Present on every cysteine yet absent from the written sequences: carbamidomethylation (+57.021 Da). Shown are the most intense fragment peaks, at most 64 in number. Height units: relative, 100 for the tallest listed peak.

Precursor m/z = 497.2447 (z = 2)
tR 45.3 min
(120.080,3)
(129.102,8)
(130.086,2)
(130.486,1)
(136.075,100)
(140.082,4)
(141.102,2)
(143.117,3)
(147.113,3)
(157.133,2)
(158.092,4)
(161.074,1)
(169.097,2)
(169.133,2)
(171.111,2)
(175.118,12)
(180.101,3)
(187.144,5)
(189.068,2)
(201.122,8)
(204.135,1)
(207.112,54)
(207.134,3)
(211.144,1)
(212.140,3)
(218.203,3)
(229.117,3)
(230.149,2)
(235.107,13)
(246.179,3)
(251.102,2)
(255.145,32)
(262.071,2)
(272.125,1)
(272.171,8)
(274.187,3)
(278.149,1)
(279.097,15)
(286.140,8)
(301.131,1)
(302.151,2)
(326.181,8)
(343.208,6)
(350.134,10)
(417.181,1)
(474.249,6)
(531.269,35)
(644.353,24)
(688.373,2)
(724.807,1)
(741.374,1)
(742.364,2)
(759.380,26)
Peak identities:
* 136.075 = Y immonium
* 207.112 = a2+
* 531.269 = y5+
* 255.145 = y2-NH3+
* 759.380 = y7+
* 644.353 = y6+
* 279.097 = internal YD
* 235.107 = b2+
* 175.118 = y1+
* 350.134 = b3+
* 286.140 = internal DLG
* 326.181 = y3-NH3+
* 272.171 = y2+
* 474.249 = y4+
* 343.208 = y3+
* 158.092 = y1-NH3+
* 229.117 = y4-NH3++
* 143.117 = internal LG-CO
* 189.068 = internal GM
* 171.111 = internal LG
* 251.102 = internal YD-CO
* 141.102 = internal AP-CO
* 302.151 = internal LGM
* 169.097 = internal AP
* 741.374 = y7-H2O+
* 161.074 = internal GM-CO
* 417.181 = internal DLGM
Proposed peptides:
* AYDLGMAPR (confident)
Modified residues: none | Elemental formula: C43H68N12O13S | Theoretical neutral mass: 992.4750 Da | Precursor error: -0.1 ppm | Intensity explained: 85% | Bonds covered: 7 of 8 | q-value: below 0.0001 | Source protein: DNA-directed RNA polymerase subunit beta (rpoB, B4EYU9) | Protein positions: 1148-1156

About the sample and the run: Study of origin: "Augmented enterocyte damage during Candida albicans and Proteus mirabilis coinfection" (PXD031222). Organisms in this study: Candida albicans and Proteus mirabilis HI4320. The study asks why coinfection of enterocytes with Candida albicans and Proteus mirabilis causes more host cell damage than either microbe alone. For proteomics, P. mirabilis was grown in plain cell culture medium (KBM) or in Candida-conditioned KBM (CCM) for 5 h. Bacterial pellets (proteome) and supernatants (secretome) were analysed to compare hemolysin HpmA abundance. Sample details: strain: HI4320; medium: KBM cell culture medium; treatment: none (unconditioned medium); time: 5 h. Proteins were proteolysed with trypsin. Data acquired on Q Exactive HF.